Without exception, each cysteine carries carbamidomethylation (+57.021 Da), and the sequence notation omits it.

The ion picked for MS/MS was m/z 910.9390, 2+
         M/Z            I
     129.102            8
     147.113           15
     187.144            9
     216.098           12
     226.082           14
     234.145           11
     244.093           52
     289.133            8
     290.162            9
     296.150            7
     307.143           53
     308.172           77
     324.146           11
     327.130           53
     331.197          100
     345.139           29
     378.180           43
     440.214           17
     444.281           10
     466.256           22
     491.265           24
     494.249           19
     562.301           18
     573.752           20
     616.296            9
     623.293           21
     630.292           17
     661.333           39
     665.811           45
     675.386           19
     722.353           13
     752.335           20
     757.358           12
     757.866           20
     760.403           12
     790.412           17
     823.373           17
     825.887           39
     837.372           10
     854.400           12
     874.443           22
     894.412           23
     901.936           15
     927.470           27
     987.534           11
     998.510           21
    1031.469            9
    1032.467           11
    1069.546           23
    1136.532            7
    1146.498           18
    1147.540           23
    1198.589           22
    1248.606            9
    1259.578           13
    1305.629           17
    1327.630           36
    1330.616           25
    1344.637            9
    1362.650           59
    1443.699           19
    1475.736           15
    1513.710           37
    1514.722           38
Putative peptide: LGHWEEAAHDLALACK (prob. 0.99)
Modifications: only the fixed ones | Molecular formula: C80H121N23O24S | Error: -2.3 ppm | Backbone bonds with an ion: 15 of 15 | Measured neutral mass: 1819.863 Da | Residues the ladder does not order: none
Peak labels: 129.102 (y1-H2O); 147.113 (y1); 289.133 (y2-H2O); 290.162 (b3-H2O); 296.150 (HW-CO internal); 307.143 (y2); 308.172 (b3); 324.146 (HW internal); 378.180 (y3); 466.256 (a4); 491.265 (y4); 494.249 (b4); 562.301 (y5); 573.752 (b10 2+); 623.293 (b5); 630.292 (b11 2+); 665.811 (b12 2+); 675.386 (y6); 722.353 (b13 2+); 752.335 (b6); 757.358 (y13 2+); 757.866 (b14 2+); 790.412 (y7); 823.373 (b7); 825.887 (y14 2+); 854.400 (y15 2+); 894.412 (b8); 901.936 (prec-H2O 2+); 927.470 (y8); 998.510 (y9); 1031.469 (b9); 1032.467 (b9 isotope); 1069.546 (y10); 1146.498 (b10); 1198.589 (y11); 1259.578 (b11); 1327.630 (y12); 1330.616 (b12); 1443.699 (b13); 1513.710 (y13); 1514.722 (y13 isotope)

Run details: The sample was prepared from Homo sapiens. Recorded for this sample: run type: fraction series; strain: Hep3B; material: cells; health: hepatocellular carcinoma; method: Q Exactive, data-dependent LC-MS/MS; fraction: fraction 5. Note that fragmentation was by HCD.